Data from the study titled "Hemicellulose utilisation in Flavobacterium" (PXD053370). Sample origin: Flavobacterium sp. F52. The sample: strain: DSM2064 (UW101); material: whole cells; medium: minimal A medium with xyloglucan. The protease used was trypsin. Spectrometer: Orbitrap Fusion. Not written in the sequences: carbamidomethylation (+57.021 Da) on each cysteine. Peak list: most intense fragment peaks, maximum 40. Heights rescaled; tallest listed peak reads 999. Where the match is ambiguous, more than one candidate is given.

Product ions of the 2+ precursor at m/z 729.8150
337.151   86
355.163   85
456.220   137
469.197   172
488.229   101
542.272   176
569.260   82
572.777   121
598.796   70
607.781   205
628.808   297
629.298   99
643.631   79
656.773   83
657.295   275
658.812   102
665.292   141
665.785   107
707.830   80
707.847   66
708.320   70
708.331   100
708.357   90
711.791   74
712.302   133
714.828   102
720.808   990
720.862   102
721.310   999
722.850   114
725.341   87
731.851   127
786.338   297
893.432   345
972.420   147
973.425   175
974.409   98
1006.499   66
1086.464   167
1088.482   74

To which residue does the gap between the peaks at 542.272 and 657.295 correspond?
The spacing of 115.023 matches aspartate (D), whose residue mass is 115.027.

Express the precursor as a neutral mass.
With 1.00728 as the proton mass, (m/z − 1.00728) × 2 = 1457.615 Da.

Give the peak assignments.
y4: 542.272
y5 +D: 657.295
y6 +E: 786.338
y7 +W: 972.420
y8 +N: 1086.464
y9++ +K: 607.781
y10++ +D: 665.292
b5++: 337.151
y10-NH3++: 656.773
b3-H2O: 355.163
b4-H2O: 469.197
precursor-H2O++: 720.808
precursor-NH3++: 721.310
y7 13C: 973.425

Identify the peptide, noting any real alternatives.
EDKNWEDFYGR
Estimated probability: 0.99

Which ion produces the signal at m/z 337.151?
m/z 337.151 is due to b5++, that is, the first 5 residues (EDKNW), charge 2+.

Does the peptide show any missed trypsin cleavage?
1, on the C-terminal side of K3.

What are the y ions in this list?
y4, y5, y6, y7, y8, y9 and y10.

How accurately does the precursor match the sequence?
The calculated m/z is 729.8179, so the error is -3.9 ppm.